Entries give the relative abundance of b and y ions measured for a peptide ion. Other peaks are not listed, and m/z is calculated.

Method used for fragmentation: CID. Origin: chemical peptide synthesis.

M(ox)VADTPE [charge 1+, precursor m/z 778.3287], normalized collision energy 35
245.113 4 y2
247.111 4 b2
318.148 10 b3
346.161 3 y3
433.175 14 b4
532.225 3 y5
534.223 100 b5

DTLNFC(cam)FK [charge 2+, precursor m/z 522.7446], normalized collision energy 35
217.082 24 b2
294.181 13 y2
330.166 7 b3
358.165 3 y5++
414.707 30 y6++
444.209 18 b4
454.212 25 y3
465.231 6 y7++
591.277 11 b5
601.280 52 y4
715.323 100 y5
751.308 6 b6
828.407 76 y6
898.376 10 b7

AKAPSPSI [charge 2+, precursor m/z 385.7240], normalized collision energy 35
132.102 12 y1
184.618 3 b4++
200.139 57 b2
219.134 7 y2
228.134 2 b5++
271.176 13 b3
276.661 4 b6++
316.187 41 y3
320.177 12 b7++
350.205 2 y7++
368.229 28 b4
403.219 15 y4
455.261 31 b5
500.271 27 y5
552.314 7 b6
571.309 100 y6
639.346 42 b7
699.404 4 y7

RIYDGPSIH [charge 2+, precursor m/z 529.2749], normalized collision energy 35
156.077 16 y1
269.161 6 y2
270.192 2 b2
356.193 3 y3
433.256 2 b3
451.224 1 y8++
453.246 3 y4
510.267 76 y5
548.283 100 b4
605.304 4 b5
625.294 2 y6
702.357 1 b6
788.357 2 y7
789.389 11 b7
901.441 2 y8
902.473 69 b8

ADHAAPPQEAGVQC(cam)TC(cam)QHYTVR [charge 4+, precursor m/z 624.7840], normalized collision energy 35
225.791 1 y5+++
282.132 2 b6++
324.130 1 b3
330.659 6 b7++
395.167 21 b4
451.533 4 y10+++
459.209 27 b9++
466.204 12 b5
482.227 3 y7++
484.555 5 y11+++
494.728 39 b10++
503.563 4 y12+++
523.239 17 b11++
527.242 17 y13+++
532.751 5 y8++
538.298 2 y4
563.257 6 b6
570.256 5 y14+++
572.773 34 b12++
612.766 19 y9++
636.802 6 b13++
645.293 2 y16+++
660.310 2 b7
676.795 43 y10++
677.644 16 y17+++
701.323 2 y18+++
716.817 2 b14++
726.330 16 y11++
754.840 100 y12++
767.341 2 b15++
770.688 1 y20+++
788.369 5 b8
790.359 36 y13++
847.357 2 b16++
854.880 42 y14++
917.411 4 b9
918.909 3 y15++
988.448 2 b10
1045.470 2 b11

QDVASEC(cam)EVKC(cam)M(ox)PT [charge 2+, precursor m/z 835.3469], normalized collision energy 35
244.093 1 b2
343.161 8 b3
364.154 5 y3
414.198 5 b4
501.230 1 b5
524.184 15 y4
628.751 2 y10++
630.273 8 b6
652.279 100 y5
653.774 25 b11++
664.270 5 y11++
713.804 8 y12++
727.291 43 b12++
751.348 16 y6
771.318 6 y13++
775.818 16 b13++
790.304 10 b7
880.390 10 y7
919.346 8 b8
1018.415 43 b9
1040.421 29 y8
1146.510 10 b10
1169.464 12 y9
1256.496 20 y10
1306.540 6 b11
1327.533 15 y11
1426.601 3 y12
1453.576 58 b12